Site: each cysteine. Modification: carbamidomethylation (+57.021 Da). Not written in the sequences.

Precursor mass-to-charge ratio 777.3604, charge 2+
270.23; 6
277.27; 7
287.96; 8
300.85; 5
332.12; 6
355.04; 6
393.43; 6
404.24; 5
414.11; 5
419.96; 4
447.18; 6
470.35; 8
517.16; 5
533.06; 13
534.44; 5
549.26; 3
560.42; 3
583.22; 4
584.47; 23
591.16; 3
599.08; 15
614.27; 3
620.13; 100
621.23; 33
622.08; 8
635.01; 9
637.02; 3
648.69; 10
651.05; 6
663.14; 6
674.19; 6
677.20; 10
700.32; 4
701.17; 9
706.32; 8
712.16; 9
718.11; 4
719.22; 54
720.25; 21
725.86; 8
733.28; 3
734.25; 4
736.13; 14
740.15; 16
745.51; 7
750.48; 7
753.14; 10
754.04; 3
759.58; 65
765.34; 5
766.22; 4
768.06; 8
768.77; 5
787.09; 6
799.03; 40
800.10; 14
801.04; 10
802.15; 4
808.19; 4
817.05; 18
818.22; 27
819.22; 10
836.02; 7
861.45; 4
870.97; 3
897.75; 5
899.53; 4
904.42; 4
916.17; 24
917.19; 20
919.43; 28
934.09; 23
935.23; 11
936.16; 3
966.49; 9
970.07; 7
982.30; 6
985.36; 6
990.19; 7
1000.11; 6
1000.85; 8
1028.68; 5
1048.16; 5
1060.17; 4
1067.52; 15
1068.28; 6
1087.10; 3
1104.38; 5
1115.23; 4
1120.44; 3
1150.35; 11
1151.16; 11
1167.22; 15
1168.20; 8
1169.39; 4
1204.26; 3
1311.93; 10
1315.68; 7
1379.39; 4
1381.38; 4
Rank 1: EAGETM(+15.99)TVVSEQTR (99%)
Chemical formula: C61H104N18O27S
Monoisotopic mass: 1552.7039 Da
Precursor error: +1.5 ppm
Matched intensity: 46%
Bond coverage: 10 of 13
Assignments:
- y3, 404.24
- y4, 533.06
- y5, 620.13
- y6, 719.22
- y7, 818.22
- y8, 919.43
- y10, 1167.22
- y10++, 584.47
- y11++, 648.69
- y12++, 677.20
- b6, 635.01
- b7, 736.13
- b9, 934.09
- b11, 1150.35
- b13, 1379.39
- y6-H2O, 701.17
- b7-H2O, 718.11
- b8-H2O, 817.05
- b9-H2O, 916.17
- y5 iso1, 621.23
- y6 iso1, 720.25
- y7 iso1, 819.22
- b9 iso1, 935.23
- y10 iso1, 1168.20

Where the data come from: Origin (species): Ceratopteris richardii. Recorded for this sample: run type: fraction series; material: frond extract; extract: native extract, size exclusion chromatography. The proteins were cleaved with trypsin. The measurements were made on Orbitrap Fusion. MS2 resolution: low (0.5 m/z tolerance).